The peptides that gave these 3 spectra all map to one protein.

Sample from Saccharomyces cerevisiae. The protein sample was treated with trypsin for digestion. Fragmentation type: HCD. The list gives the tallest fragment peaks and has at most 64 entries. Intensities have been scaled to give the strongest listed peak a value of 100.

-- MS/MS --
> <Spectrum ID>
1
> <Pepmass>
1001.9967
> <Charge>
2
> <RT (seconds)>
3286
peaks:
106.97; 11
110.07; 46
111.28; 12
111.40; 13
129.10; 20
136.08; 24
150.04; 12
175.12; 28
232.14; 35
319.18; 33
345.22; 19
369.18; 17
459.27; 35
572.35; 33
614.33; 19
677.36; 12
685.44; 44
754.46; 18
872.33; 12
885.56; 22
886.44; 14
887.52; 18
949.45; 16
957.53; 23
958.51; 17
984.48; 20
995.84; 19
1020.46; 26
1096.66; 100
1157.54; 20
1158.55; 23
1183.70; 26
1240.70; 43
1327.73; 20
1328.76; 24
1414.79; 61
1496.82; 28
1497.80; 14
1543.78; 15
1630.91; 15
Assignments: 175.12 [y1], 232.14 [y2], 345.22 [y3], 459.27 [y4], 572.35 [y5], 685.44 [y6], 885.56 [y8], 1096.66 [y10], 1183.70 [y11], 1240.70 [y12], 1327.73 [y13], 1414.79 [y14], 1543.78 [y15]
ID: SGGGNSESSGSPNSLLLNIGR [high, 99%]

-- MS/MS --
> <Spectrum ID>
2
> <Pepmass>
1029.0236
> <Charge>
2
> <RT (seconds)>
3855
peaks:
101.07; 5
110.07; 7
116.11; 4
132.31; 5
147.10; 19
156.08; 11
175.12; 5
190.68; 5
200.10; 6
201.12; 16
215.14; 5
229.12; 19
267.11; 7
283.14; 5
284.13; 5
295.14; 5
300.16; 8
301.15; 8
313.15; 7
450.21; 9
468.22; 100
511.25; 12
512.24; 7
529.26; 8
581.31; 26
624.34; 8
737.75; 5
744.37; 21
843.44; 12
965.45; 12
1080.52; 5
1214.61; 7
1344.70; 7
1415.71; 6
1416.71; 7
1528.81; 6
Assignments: 156.08 [y1], 284.13 [y2], 468.22 [y4], 581.31 [y5], 744.37 [y6], 843.44 [y7], 1415.71 [y13], 1528.81 [y14], 229.12 [b2], 300.16 [b3], 529.26 [b5], 1214.61 [b12], 267.11 [y2-NH3], 450.21 [y4-H2O], 511.25 [b5-H2O], 512.24 [b5-NH3], 624.34 [b6-H2O], 201.12 [a2], 200.10 [internal-AQ], 215.14 [internal-TL], 283.14 [internal-AQT-H2O], 295.14 [internal-PSQ-H2O], 301.15 [internal-AQT], 313.15 [internal-PSQ], 101.07 [Imm-Q], 110.07 [Imm-H], 1416.71 [y13 M+1]
ID: DIAQTLANSSNVVYLPSQH [high, 99%]

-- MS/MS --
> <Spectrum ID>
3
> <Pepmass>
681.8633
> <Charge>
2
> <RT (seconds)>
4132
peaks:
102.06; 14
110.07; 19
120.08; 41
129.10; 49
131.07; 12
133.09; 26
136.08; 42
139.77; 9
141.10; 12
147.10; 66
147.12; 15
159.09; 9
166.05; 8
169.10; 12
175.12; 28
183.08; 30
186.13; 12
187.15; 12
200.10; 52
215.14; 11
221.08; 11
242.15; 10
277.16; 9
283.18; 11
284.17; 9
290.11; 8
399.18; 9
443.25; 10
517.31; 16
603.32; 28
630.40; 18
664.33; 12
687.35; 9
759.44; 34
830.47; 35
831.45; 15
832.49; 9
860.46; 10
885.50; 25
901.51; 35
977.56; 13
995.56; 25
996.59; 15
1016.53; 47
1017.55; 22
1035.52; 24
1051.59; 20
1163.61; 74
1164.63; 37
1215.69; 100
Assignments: 175.12 [y1], 517.31 [y4], 630.40 [y5], 759.44 [y6], 830.47 [y7], 901.51 [y8], 1016.53 [y9], 1163.61 [y10], 200.10 [b2], 183.08 [b2-NH3], 102.06 [Imm-E], 120.08 [Imm-F]
ID: AQFDAAELITQR [fairly high, 90%]

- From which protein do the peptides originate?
  Prohibitin-1 (PHB1, P40961).

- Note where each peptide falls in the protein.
  AQFDAAELITQR (134-145), DIAQTLANSSNVVYLPSQH (248-266), SGGGNSESSGSPNSLLLNIGR (267-287).

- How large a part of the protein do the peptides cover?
  52 of 287 amino acid residues (18%).